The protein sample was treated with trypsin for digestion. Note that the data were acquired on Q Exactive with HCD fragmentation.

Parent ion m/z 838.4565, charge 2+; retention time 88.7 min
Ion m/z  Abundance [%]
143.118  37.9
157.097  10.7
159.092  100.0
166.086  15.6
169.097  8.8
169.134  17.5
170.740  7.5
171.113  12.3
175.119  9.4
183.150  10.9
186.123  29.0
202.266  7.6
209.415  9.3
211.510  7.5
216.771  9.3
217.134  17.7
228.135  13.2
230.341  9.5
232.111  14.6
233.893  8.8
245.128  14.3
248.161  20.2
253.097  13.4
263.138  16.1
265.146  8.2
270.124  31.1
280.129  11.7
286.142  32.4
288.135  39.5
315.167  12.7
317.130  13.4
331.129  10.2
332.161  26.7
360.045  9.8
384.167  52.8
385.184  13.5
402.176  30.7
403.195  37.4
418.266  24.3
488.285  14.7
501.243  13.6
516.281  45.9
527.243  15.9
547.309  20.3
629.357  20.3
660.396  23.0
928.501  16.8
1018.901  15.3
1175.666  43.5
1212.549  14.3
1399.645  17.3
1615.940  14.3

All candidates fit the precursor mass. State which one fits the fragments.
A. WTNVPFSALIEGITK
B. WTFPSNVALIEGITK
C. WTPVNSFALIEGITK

A - WTNVPFSALIEGITK.

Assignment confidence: confident
Peaks accounted for: imm(W) = 159.09, b3-18 = 384.17, PFSAL internal = 516.28, y11 = 1175.67, b2 = 288.14, PFSA internal = 403.20, b2-18 = 270.12, b3 = 402.18, PFS internal = 332.16, y4 = 418.27, y6 = 660.40, y5 = 547.31, y12-17(2+) = 629.36, y2 = 248.16, b4 = 501.24, TNV internal = 315.17